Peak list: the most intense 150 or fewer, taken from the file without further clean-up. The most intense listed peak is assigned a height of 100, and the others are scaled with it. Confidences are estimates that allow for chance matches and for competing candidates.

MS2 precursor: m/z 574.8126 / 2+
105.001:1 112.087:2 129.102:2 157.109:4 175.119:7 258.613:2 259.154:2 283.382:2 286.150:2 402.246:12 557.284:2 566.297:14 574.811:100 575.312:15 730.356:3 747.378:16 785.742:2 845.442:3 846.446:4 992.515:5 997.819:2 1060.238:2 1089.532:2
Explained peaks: 175.119 y1 +R, 402.246 y3 +VQ, 845.442 y8, 992.515 y9 +F, 747.378 b7, 846.446 b8 +V, 157.109 y1-18, 286.150 y2-17, 730.356 b7-17, 566.297 precursor-17^2, 574.811 precursor^2, 112.087 imm. R-17, 575.312 precursor^2 iso1
Assignment: RFAVASDVQR (confident, 99%)
Elemental formula: C49H81N17O15
Calculated mass: 1147.6098 Da
Precursor mass error: +0.7 ppm
Bond coverage: 5 of 9
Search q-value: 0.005
Precursor neutral mass: 1147.611 Da

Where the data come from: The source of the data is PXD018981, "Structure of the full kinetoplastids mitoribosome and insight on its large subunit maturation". The study covers Leishmania tarentolae and Trypanosoma cruzi cruzi. Digestion enzyme: trypsin. Data acquired on Q Exactive.